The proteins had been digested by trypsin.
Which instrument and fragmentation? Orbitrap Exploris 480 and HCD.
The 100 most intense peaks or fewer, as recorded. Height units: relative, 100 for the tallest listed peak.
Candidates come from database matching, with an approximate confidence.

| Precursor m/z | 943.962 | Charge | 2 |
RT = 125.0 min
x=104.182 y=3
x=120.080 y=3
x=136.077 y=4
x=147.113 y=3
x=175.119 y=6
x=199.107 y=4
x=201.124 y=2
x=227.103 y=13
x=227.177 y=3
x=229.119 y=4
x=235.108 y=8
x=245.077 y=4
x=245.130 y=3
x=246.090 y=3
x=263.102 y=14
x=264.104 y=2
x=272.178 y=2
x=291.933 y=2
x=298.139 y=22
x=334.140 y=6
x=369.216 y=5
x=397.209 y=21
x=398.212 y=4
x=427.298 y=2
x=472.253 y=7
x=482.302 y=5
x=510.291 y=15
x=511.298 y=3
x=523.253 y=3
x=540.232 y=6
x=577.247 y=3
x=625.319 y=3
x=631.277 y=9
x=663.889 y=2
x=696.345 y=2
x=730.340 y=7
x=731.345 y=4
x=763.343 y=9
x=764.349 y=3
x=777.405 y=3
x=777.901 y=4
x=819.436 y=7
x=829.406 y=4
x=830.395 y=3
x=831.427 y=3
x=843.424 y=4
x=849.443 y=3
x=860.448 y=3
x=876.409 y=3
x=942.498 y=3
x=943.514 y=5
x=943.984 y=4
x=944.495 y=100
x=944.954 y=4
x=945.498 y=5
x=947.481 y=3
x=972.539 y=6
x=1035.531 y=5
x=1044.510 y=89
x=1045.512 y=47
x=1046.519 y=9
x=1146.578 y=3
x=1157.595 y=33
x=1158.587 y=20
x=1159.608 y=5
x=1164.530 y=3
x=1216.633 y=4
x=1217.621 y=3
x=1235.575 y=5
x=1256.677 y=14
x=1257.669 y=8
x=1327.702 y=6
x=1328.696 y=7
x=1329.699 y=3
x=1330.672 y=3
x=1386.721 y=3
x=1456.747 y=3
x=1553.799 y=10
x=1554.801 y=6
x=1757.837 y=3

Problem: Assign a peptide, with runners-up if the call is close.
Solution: DFAPEAVLPAIWEESGR
P(correct): 0.99
Alternative assignments: none found

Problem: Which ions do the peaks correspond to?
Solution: y9 at 1044.510; y9+i at 1045.512; y10 at 1157.595; internal APE at 298.139; internal PEAV at 397.209; internal PEAVL at 510.291; b2 at 263.102; y11 at 1256.677; internal PE at 227.103; y14 at 1553.799; b6 at 631.277; y6 at 763.343; y9+2i at 1046.519; y11+i at 1257.669; a2 at 235.108; y12+i at 1328.696; b7 at 730.340; b3 at 334.140; y12 at 1327.702; y14+i at 1554.801; y1 at 175.119; internal PE-CO at 199.107; internal PEAV+i at 398.212; y14²⁺+i at 777.901; b7+i at 731.345; b8 at 843.424; y13 at 1456.747; imm F at 120.080; y14²⁺ at 777.405; internal PEAVL+i at 511.298; y6+i at 764.349; y12+2i at 1329.699; b2+i at 264.104

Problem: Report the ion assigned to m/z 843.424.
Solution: m/z 843.424 is due to b8, that is, the first 8 residues (DFAPEAVL), charge 1+.

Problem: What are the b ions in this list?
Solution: b2, b3, b6, b7 and b8.

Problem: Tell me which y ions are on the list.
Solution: y1, y6, y9, y10, y11, y12, y13 and y14.